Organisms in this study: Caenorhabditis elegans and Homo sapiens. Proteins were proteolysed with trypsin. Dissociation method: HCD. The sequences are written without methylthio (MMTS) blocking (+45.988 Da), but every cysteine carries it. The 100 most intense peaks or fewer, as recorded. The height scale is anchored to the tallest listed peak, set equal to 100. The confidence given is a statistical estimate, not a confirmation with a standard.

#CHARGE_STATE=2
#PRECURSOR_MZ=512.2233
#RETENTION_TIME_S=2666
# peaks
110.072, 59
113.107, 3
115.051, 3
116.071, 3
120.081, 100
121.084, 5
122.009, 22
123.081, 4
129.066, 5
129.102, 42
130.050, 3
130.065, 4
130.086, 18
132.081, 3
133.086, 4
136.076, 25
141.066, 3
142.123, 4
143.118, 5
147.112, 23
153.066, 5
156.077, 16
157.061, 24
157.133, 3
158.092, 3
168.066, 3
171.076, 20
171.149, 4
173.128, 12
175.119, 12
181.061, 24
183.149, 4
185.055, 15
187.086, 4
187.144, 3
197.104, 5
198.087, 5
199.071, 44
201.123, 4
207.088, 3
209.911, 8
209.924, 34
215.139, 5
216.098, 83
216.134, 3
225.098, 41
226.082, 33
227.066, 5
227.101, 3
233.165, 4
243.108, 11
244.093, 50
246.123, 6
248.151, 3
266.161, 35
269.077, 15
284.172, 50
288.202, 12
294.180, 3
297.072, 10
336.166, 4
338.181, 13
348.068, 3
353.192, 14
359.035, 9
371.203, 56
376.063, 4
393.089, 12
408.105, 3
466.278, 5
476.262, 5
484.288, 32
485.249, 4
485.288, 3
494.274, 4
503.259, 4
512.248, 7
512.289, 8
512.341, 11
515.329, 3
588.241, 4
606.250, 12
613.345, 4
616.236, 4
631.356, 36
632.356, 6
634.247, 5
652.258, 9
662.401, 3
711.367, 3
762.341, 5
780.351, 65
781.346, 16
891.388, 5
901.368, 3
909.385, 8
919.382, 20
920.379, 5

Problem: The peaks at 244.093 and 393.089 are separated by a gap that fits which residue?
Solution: The distance between the peaks is 148.996, which fits the residue mass of cysteine (C) with methylthio (MMTS) blocking, 148.997.

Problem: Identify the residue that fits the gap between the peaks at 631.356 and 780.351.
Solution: Difference 148.995, in line with cysteine (C) with methylthio (MMTS) blocking (residue mass 148.997).

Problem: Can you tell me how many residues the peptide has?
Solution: Number of residues: 8.

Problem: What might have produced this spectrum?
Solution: NECFLSHK [99%]

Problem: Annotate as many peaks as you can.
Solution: 110.072 = Imm-H, 120.081 = Imm-F, 121.084 = Imm-F 13C, 129.102 = y1-H2O, 130.086 = y1-NH3, 147.112 = y1, 173.128 = internal LS-CO, 197.104 = internal SH-CO, 201.123 = internal LS, 207.088 = internal SH-H2O, 216.098 = a2, 225.098 = internal SH, 226.082 = b2-H2O, 227.066 = b2-NH3, 244.093 = b2, 266.161 = y2-H2O, 269.077 = internal CF-CO, 284.172 = y2, 297.072 = internal CF, 338.181 = internal LSH, 353.192 = y3-H2O, 371.203 = y3, 376.063 = b3-NH3, 393.089 = b3, 466.278 = y4-H2O, 484.288 = y4, 485.249 = internal FLSH, 485.288 = y4 13C, 613.345 = y5-H2O, 631.356 = y5, 632.356 = y5 13C, 762.341 = y6-H2O, 780.351 = y6, 891.388 = y7-H2O, 909.385 = y7

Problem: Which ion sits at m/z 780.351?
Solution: At m/z 780.351: y6, corresponding to the last 6 residues (CFLSHK), charge 1+.

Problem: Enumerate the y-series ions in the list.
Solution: y1, y2, y3, y4, y5, y6 and y7.

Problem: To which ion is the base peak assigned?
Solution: What appears at m/z 120.081 is Imm-F, namely the immonium ion of phenylalanine.

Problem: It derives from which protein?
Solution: Albumin (ALB, P02769, Bos taurus), residues 123 to 130.